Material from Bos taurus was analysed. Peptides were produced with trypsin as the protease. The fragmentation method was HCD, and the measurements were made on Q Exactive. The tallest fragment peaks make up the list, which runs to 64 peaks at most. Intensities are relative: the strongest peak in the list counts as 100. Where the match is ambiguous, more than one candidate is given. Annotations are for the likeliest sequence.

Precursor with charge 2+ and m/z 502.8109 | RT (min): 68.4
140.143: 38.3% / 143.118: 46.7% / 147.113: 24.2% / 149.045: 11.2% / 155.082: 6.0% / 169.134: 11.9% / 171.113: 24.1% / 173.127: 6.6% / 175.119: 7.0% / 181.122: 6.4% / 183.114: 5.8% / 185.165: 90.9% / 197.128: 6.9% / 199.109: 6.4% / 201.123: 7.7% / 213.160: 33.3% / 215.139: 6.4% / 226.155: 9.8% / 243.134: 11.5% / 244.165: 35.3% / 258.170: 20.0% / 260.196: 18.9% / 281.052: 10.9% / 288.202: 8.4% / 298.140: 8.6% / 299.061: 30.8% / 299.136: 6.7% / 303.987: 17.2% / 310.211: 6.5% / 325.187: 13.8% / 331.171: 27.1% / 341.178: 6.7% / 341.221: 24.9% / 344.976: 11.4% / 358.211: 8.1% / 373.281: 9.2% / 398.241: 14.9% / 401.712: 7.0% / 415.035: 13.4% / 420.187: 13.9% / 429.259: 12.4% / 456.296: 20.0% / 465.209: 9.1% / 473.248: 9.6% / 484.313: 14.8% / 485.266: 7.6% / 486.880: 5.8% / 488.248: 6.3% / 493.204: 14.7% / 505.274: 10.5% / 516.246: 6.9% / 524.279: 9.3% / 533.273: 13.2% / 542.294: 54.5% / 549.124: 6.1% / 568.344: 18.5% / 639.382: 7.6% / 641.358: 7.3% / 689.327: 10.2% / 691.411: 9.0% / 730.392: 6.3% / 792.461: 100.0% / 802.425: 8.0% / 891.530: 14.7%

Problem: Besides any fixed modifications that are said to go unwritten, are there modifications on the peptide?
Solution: Modifications to report: none.

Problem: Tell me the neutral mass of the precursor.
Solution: By the relation M = (m/z − 1.00728) × 2, M is 1003.607 Da.

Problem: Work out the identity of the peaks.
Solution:
mz,ion
792.461,y7
185.165,a2
213.160,b2
147.113,y1
260.196,y2
891.530,y8
420.187,int(TGNF)
373.281,y3
691.411,y6
485.266,b5

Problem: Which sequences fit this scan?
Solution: IVTGNFILK [0.99]

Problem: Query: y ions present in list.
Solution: y1, y2, y3, y6, y7 and y8.